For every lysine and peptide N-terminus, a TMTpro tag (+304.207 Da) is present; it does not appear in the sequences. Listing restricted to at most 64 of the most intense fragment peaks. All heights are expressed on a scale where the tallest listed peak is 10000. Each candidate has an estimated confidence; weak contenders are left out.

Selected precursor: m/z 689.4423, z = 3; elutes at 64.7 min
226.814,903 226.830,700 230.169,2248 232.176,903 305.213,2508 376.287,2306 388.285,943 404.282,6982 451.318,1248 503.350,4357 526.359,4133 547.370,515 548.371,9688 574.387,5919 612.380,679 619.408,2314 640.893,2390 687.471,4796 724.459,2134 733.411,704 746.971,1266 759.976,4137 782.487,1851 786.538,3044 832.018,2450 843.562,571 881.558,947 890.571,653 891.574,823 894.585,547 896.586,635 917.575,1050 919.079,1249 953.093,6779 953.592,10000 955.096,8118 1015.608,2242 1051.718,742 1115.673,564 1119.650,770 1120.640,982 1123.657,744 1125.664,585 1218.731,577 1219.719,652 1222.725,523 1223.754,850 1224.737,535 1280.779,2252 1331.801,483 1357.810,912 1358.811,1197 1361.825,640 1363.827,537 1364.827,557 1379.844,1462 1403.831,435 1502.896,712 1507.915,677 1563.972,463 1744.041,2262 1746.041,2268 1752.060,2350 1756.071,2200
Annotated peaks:
451.32  y1
548.37  y2
619.41  y3
1051.72  y4
526.36  y4^2
1223.75  y6
612.38  y6^2
1280.78  y7
640.89  y7^2
1379.84  y8
746.97  y9^2
1563.97  y10
782.49  y10^2
832.02  y11^2
404.28  b1
503.35  b2
574.39  b3
687.47  b4
786.54  b5
843.56  b6
1015.61  b8
724.46  b9^2
759.98  b10^2
1361.83  y8-H2O
376.29  a1
305.21  whole tag
Top candidate: VVAIVGGDKAPK
Estimated confidence: 99%
Modified residues: only the fixed ones; Chemical formula: C76[13C]21H167N17[15N]6O24; Precursor error: -1.5 ppm; Backbone bonds with an ion: 10 of 11; Organism: Bdellovibrio bacteriovorus

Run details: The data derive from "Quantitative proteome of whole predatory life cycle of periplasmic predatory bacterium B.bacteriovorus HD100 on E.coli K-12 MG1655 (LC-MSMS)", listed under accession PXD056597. Sample: Bdellovibrio bacteriovorus HD100. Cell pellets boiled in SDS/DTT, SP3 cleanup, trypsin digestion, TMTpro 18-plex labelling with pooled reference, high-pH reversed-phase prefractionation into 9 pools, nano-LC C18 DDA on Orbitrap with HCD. Sample conditions: strain: HD100 and K-12 MG1655; material: cell pellet; genotype: wild type; medium: Ca/HEPES buffer. Proteins were cut into peptides with trypsin. The instrument was Orbitrap Fusion Lumos.